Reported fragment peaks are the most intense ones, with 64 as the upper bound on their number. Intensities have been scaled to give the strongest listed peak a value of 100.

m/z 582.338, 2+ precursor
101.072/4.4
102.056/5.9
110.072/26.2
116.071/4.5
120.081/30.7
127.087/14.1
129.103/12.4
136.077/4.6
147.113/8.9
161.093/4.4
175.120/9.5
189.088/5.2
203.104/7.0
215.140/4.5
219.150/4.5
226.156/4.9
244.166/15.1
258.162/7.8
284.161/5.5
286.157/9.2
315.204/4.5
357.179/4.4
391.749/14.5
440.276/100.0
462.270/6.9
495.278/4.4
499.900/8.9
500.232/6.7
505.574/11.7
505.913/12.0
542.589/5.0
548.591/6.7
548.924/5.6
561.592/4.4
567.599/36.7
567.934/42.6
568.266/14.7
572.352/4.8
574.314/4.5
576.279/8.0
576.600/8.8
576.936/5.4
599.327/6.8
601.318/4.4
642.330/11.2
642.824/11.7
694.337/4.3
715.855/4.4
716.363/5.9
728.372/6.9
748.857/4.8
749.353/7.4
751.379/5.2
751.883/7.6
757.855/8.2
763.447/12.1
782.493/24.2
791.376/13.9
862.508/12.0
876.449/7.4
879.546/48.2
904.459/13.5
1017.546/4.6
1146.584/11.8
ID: STLVNELIFK
Confidence: probable, 90%
Modified residues: none; Intensity explained: 13%; Backbone bonds with an ion: 4 of 9; Protein: UvrABC system protein A (uvrA, A0A8S0Y1N1)
Fragment matches:
102.056: immonium E
120.081: immonium F
129.103: y1-H2O+
147.113: y1+
161.093: a2+
189.088: b2+
284.161: b3-H2O+
763.447: y6+
862.508: y7+
Probably co-isolated: FDDRVTGLLEHFAPK/3 at m/z 582.31, with y2+ 244.166, y3+ 315.204, y4+ 462.270, y6+ 728.372, b7+ 791.376, b8+ 904.459, b9+ 1017.546, b10+ 1146.584

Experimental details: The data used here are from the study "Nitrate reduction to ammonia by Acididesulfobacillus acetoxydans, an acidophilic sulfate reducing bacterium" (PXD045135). organism=Acididesulfobacillus acetoxydans. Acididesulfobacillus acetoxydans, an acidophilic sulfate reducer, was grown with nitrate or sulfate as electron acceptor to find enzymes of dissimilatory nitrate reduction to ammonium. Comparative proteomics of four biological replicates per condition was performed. The sample: strain: DSM 29876; material: cells; medium: anoxic basal medium with glycerol and yeast extract; time: mid-exponential phase; treatment: nitrate as electron acceptor (20 mM nitrate). Proteolysis was carried out with trypsin. Data were collected with HCD fragmentation on Orbitrap Exploris 480.